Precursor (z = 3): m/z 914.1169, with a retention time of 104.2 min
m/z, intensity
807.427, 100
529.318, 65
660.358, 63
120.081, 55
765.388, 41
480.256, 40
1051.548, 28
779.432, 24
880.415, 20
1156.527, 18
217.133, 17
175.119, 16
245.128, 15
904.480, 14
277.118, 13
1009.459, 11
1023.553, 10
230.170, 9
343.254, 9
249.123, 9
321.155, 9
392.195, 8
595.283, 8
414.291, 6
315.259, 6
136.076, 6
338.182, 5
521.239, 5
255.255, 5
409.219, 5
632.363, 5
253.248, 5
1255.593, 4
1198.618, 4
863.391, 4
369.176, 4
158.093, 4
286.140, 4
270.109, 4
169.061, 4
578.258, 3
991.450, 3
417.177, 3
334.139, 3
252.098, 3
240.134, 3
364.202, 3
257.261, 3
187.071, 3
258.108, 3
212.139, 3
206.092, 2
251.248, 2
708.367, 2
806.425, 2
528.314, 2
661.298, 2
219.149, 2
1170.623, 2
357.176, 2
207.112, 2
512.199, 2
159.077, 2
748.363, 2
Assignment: (tmt)-IADMFPFFEGTVFEN(deam)GIDAAYR
Match confidence: 99%
Other contenders: none
Modifications: a TMT 6/10/11-plex tag on the N-terminus and deamidation on N15; Monoisotopic mass: 2739.3093 Da; Matched intensity: 92%; Precursor neutral mass: 2739.329 Da
Peak assignments:
120.081 immonium F
136.076 immonium Y
158.093 y1-NH3
159.077 internal-GT
175.119 y1
187.071 internal-AD
217.133 internal-FP-CO
230.170 intact tag
245.128 internal-FP
249.123 internal-FE-CO
258.108 internal-DAA
277.118 internal-FE
286.140 internal-N(deam)GI
315.259 a1
321.155 y2-NH3
334.139 internal-FEG
338.182 y2
343.254 b1
357.176 internal-GIDA
392.195 y3-NH3
409.219 y3
414.291 b2
480.256 y4
521.239 internal-PFFE
529.318 b3
578.258 y5-NH3
595.283 y5
632.363 a4
660.358 b4
708.367 y6
748.363 y7-NH3
765.388 y7
779.432 a5
807.427 b5
863.391 y8-NH3
880.415 y8
904.480 b6
991.450 y9-H2O
1009.459 y9
1023.553 a7
1051.548 b7
1156.527 y10
1170.623 a8
1198.618 b8
1255.593 y11

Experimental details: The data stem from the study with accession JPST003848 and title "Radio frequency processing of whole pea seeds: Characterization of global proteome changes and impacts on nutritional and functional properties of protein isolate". The material is from Lathyrus oleraceus subsp. oleraceus. Conditions of this sample: material: seed protein isolate. Proteins were subjected to digestion with trypsin. Instrument: Q Exactive.